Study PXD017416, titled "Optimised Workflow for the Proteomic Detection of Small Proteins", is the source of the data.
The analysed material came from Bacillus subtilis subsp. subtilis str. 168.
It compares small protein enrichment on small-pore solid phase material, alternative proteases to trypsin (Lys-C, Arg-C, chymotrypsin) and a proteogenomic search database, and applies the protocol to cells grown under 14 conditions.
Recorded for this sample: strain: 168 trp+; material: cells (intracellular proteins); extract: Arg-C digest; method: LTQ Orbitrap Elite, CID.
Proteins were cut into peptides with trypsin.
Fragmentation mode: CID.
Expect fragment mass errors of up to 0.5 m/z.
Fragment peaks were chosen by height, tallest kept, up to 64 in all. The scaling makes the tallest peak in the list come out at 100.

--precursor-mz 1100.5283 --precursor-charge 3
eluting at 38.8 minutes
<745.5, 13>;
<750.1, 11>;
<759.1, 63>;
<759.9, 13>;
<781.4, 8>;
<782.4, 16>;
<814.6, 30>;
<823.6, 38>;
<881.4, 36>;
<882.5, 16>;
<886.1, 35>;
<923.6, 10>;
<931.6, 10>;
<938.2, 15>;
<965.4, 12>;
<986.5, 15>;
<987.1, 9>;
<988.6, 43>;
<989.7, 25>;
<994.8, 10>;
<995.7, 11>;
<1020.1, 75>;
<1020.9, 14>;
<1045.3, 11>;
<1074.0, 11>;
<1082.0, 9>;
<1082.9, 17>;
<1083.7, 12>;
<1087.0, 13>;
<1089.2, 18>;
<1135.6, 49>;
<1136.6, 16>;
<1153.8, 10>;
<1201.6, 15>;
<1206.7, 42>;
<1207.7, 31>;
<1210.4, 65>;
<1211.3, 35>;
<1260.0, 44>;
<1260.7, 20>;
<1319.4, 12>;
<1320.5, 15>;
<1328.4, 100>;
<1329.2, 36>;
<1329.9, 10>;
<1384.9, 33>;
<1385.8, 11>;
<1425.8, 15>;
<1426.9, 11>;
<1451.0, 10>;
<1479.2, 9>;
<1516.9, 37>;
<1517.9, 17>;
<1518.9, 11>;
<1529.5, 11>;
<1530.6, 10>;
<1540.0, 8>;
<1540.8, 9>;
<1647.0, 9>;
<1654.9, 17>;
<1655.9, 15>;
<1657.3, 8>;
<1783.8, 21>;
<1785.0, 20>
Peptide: IETGMIHVNDTTINDEPNVAFGGEKQSGLGR, almost certain, 99%
Mods: none
Calculated monoisotopic mass: 3298.5888 Da
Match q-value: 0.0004
Protein: Benzaldehyde dehydrogenase YfmT (yfmT, O06478)
Location: 428-458
Species: Bacillus subtilis
Observed mass: 3298.563 Da
Stretches of unproven order: I1-E2, G4-M5, N9-T11, P17-V19, G23-E24, K25-R31
Peak identities: 745.5 (y7) | 750.1 (y15-H2O++) | 759.1 (y15++) | 782.4 (b7) | 823.6 (y16++) | 881.4 (b8) | 882.5 (b8 13C) | 886.1 (y25+++) | 923.6 (y26+++) | 931.6 (y9) | 938.2 (y18++) | 988.6 (y10) | 989.7 (y10 13C) | 994.8 (y19++) | 1020.1 (y29+++) | 1045.3 (y20++) | 1074.0 (b20-H2O++) | 1082.9 (b20++) | 1135.6 (y11) | 1136.6 (y11 13C) | 1206.7 (y12) | 1207.7 (y12 13C) | 1210.4 (y23++) | 1260.0 (y24++) | 1328.4 (y25++) | 1384.9 (y26++) | 1425.8 (b13) | 1426.9 (b13 13C) | 1479.2 (y28++) | 1516.9 (y15) | 1517.9 (y15 13C) | 1529.5 (y29++) | 1540.0 (b14) | 1540.8 (b14 13C) | 1654.9 (b15) | 1655.9 (b15 13C) | 1783.8 (b16) | 1785.0 (b16 13C)